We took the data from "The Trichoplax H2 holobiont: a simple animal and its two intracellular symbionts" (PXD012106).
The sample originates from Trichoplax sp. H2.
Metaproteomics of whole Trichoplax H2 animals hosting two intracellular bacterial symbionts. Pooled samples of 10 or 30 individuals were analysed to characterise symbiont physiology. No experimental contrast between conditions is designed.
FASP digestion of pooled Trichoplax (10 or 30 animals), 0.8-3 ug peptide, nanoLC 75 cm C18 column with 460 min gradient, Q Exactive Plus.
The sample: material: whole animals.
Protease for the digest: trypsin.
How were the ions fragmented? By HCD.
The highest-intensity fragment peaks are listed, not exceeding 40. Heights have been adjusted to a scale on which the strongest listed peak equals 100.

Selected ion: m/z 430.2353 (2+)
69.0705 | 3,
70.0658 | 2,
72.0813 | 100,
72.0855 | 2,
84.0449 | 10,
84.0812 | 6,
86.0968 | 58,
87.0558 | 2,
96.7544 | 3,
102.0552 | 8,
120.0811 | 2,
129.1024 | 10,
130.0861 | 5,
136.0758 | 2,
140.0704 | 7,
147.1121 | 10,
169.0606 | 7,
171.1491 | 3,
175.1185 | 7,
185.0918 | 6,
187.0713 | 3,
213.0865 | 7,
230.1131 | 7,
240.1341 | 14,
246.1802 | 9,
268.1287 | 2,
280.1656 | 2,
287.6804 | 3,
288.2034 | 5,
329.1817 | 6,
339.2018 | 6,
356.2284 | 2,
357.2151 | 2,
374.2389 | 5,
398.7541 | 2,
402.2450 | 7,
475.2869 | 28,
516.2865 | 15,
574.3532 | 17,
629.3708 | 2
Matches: {"ETINNIR": "99%"}
PTMs: none
Monoisotopic mass: 858.4559 Da
Bonds covered: 5 of 6
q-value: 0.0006
Peak labels:
69.0705 | 3 [?],
70.0658 | 2 [?],
72.0813 | 100 [?],
72.0855 | 2 [?],
84.0449 | 10 [immonium E-H2O],
84.0812 | 6 [?],
86.0968 | 58 [immonium L/I],
87.0558 | 2 [immonium N],
96.7544 | 3 [?],
102.0552 | 8 [a1],
120.0811 | 2 [?],
129.1024 | 10 [?],
130.0861 | 5 [?],
136.0758 | 2 [?],
140.0704 | 7 [?],
147.1121 | 10 [?],
169.0606 | 7 [?],
171.1491 | 3 [?],
175.1185 | 7 [y1],
185.0918 | 6 [?],
187.0713 | 3 [?],
213.0865 | 7 [b2-H2O],
230.1131 | 7 [?],
240.1341 | 14 [?],
246.1802 | 9 [?],
268.1287 | 2 [?],
280.1656 | 2 [?],
287.6804 | 3 [?],
288.2034 | 5 [y2],
329.1817 | 6 [int. TIN],
339.2018 | 6 [?],
356.2284 | 2 [?],
357.2151 | 2 [?],
374.2389 | 5 [?],
398.7541 | 2 [?],
402.2450 | 7 [y3],
475.2869 | 28 [?],
516.2865 | 15 [y4],
574.3532 | 17 [?],
629.3708 | 2 [y5]